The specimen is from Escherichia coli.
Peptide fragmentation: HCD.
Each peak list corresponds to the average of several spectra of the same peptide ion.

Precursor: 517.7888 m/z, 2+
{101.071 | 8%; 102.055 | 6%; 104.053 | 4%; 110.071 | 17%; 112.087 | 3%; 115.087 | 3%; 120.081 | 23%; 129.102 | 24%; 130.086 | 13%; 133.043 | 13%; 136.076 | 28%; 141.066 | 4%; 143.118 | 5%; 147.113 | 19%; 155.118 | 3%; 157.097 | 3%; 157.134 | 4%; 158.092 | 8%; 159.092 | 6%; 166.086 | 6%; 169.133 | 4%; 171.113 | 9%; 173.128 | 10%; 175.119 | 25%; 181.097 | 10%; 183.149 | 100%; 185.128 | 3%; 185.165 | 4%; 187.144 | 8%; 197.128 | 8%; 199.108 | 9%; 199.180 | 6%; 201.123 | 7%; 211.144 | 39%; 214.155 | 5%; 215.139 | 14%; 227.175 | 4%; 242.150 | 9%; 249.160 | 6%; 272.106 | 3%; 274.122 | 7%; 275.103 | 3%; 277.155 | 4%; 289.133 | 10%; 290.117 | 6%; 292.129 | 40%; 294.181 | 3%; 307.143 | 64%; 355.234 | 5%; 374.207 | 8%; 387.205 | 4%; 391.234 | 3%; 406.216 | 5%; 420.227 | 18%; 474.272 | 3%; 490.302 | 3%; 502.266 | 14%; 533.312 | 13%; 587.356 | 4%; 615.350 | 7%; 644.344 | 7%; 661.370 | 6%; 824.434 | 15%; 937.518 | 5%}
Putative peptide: PLYQLIC[Carbamidomethyl]K - very high
Modified residues: carbamidomethylation on C7; Calculated monoisotopic mass: 1033.5630 Da; Cleavages seen: 7 of 7; Species: Escherichia coli
Assigned peaks:
{101.071 | 8% <imm Q>; 102.055 | 6% <n/a>; 104.053 | 4% <n/a>; 110.071 | 17% <n/a>; 112.087 | 3% <n/a>; 115.087 | 3% <n/a>; 120.081 | 23% <n/a>; 129.102 | 24% <y1-H2O>; 130.086 | 13% <y1-NH3>; 133.043 | 13% <imm C(cam)>; 136.076 | 28% <imm Y>; 141.066 | 4% <n/a>; 143.118 | 5% <n/a>; 147.113 | 19% <y1>; 155.118 | 3% <n/a>; 157.097 | 3% <n/a>; 157.134 | 4% <n/a>; 158.092 | 8% <n/a>; 159.092 | 6% <n/a>; 166.086 | 6% <n/a>; 169.133 | 4% <n/a>; 171.113 | 9% <n/a>; 173.128 | 10% <n/a>; 175.119 | 25% <n/a>; 181.097 | 10% <n/a>; 183.149 | 100% <a2>; 185.128 | 3% <n/a>; 185.165 | 4% <n/a>; 187.144 | 8% <n/a>; 197.128 | 8% <n/a>; 199.108 | 9% <n/a>; 199.180 | 6% <LI-CO internal>; 201.123 | 7% <n/a>; 211.144 | 39% <b2>; 214.155 | 5% <QL-CO internal>; 215.139 | 14% <n/a>; 227.175 | 4% <LI internal>; 242.150 | 9% <QL internal>; 249.160 | 6% <LY-CO internal>; 272.106 | 3% <n/a>; 274.122 | 7% <IC[Carbamidomethyl] internal>; 275.103 | 3% <n/a>; 277.155 | 4% <LY internal>; 289.133 | 10% <y2-H2O>; 290.117 | 6% <y2-NH3>; 292.129 | 40% <YQ internal>; 294.181 | 3% <n/a>; 307.143 | 64% <y2>; 355.234 | 5% <QLI internal>; 374.207 | 8% <b3>; 387.205 | 4% <LIC[Carbamidomethyl] internal>; 391.234 | 3% <n/a>; 406.216 | 5% <n/a>; 420.227 | 18% <y3>; 474.272 | 3% <a4>; 490.302 | 3% <n/a>; 502.266 | 14% <b4>; 533.312 | 13% <y4>; 587.356 | 4% <a5>; 615.350 | 7% <b5>; 644.344 | 7% <y5-NH3>; 661.370 | 6% <y5>; 824.434 | 15% <y6>; 937.518 | 5% <y7>}